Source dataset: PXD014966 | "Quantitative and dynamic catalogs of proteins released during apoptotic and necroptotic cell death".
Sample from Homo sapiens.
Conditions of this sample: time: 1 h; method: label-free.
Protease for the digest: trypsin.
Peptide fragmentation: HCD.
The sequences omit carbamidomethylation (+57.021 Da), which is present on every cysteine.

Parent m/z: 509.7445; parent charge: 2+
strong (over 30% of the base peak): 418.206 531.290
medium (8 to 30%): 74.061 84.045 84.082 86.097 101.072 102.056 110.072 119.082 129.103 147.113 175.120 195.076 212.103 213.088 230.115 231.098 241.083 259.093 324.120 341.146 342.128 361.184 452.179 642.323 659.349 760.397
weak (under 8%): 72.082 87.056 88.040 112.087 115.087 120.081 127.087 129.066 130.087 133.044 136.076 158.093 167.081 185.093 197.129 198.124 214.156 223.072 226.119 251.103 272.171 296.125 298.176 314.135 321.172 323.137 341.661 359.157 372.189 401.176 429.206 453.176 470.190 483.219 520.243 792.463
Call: EETQIGGER, 99%
Modifications: none | Monoisotopic mass: 1017.4727 Da | Intensity explained: 69% | Bond coverage: 6 of 8 | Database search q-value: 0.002 | Protein: T-complex protein 1 subunit eta (CCT7, Q99832) | Position in protein: 349-357
Identified fragments: 74.061 [immonium T]; 84.045 [immonium E-H2O]; 86.097 [immonium L/I]; 101.072 [immonium Q]; 102.056 [a1]; 112.087 [immonium R-NH3]; 158.093 [y1-NH3]; 175.120 [y1]; 212.103 [internal-TQ-H2O]; 230.115 [internal-TQ]; 231.098 [a2]; 241.083 [b2-H2O]; 259.093 [b2]; 321.172 [y6-H2O++]; 341.146 [internal-ETQ-H2O]; 342.128 [b3-H2O]; 359.157 [internal-ETQ]; 361.184 [y3]; 372.189 [y7-NH3++]; 401.176 [y4-NH3]; 418.206 [y4]; 470.190 [b4-H2O]; 531.290 [y5]; 642.323 [y6-NH3]; 659.349 [y6]; 760.397 [y7]